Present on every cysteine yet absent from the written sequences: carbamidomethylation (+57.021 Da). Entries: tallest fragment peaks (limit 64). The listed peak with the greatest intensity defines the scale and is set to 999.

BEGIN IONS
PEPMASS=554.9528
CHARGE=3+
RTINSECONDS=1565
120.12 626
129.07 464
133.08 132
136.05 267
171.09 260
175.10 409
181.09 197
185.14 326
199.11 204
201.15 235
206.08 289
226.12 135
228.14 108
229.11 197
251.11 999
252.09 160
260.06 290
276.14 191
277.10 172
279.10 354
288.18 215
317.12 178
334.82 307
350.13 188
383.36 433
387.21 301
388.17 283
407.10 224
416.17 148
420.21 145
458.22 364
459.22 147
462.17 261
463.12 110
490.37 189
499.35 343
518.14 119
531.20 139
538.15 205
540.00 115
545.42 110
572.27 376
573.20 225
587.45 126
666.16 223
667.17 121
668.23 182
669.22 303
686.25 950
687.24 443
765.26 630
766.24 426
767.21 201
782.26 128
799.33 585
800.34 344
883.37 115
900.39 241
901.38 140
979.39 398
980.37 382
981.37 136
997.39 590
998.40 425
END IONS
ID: MFAGMQPTLNNAVLR (confidence 0.99)
Monoisotopic mass: 1661.8382 Da; Mass error: -1.0 ppm; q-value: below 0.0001; Taxon: Drosophila melanogaster; Measured neutral mass: 1661.837 Da; Residues the ladder does not order: M1-F2
Peaks accounted for: 120.12 is Imm-F, 175.10 is y1, 251.11 is a2, 279.10 is b2, 288.18 is y2, 350.13 is b3, 387.21 is y3, 407.10 is b4, 458.22 is y4, 459.22 is y4 13C, 499.35 is y9++, 538.15 is b5, 572.27 is y5, 666.16 is b6, 667.17 is b6 13C, 668.23 is y6-H2O, 686.25 is y6, 687.24 is y6 13C, 799.33 is y7, 800.34 is y7 13C, 900.39 is y8, 901.38 is y8 13C, 997.39 is y9, 998.40 is y9 13C

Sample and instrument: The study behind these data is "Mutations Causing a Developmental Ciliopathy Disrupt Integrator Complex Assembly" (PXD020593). The study covers Drosophila melanogaster and Homo sapiens. Proteolysis was carried out with trypsin. Measured on Orbitrap Fusion. Fragments were measured at unit resolution, so match them within 0.5 m/z.